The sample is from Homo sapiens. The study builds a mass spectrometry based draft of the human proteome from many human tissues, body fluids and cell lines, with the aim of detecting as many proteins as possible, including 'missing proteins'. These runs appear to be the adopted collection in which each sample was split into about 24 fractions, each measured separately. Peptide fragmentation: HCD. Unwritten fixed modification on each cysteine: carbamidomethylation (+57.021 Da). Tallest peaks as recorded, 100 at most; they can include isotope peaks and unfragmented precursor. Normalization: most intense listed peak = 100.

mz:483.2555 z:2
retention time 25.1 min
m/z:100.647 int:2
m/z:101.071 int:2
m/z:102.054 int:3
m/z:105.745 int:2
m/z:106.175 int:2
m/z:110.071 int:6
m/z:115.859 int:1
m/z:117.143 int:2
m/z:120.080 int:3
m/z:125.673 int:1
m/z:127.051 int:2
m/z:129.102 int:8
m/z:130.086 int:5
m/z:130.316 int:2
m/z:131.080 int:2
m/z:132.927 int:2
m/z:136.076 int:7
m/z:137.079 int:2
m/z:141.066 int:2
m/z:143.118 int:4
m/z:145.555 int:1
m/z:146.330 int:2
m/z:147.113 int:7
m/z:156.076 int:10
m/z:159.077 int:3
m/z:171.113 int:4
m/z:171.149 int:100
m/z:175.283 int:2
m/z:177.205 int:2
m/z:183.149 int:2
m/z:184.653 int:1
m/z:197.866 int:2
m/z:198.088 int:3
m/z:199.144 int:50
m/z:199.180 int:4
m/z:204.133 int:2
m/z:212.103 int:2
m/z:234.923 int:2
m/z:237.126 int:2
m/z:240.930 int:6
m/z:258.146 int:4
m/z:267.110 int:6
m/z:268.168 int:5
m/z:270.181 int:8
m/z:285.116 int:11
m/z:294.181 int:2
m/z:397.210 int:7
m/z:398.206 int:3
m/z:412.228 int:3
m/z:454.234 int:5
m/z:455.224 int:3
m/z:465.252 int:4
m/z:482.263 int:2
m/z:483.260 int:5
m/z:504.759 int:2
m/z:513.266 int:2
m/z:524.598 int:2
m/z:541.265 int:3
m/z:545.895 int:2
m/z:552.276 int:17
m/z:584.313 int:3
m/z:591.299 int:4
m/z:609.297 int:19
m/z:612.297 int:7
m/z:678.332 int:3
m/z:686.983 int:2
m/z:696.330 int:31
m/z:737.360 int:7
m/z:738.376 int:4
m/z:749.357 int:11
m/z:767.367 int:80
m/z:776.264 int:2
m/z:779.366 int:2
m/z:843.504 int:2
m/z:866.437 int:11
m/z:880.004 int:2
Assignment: VVASGPGLEH
Confidence: secure
Formula: C42H68N12O14; Intensity explained: 73%; Source protein: Filamin-B (FLNB, O75369); Position in protein: 1136-1145; Protein's organism: Homo sapiens; Precursor neutral mass: 964.496 Da
Fragment annotation: 171.149 is a2 | 767.367 is y8 | 199.144 is b2 | 696.330 is y7 | 609.297 is y6 | 552.276 is y5 | 866.437 is y9 | 285.116 is y2 | 749.357 is y8-H2O | 156.076 is y1 | 270.181 is b3 | 397.210 is int. PGLE | 267.110 is y2-H2O | 110.071 is immonium H | 143.118 is int. VA-CO | 258.146 is int. VAS | 171.113 is int. VA | 102.054 is immonium E | 455.224 is y4 | 159.077 is int. AS | 398.206 is y3 | 212.103 is int. GPG | 141.066 is int. AS-H2O | 131.080 is int. AS-CO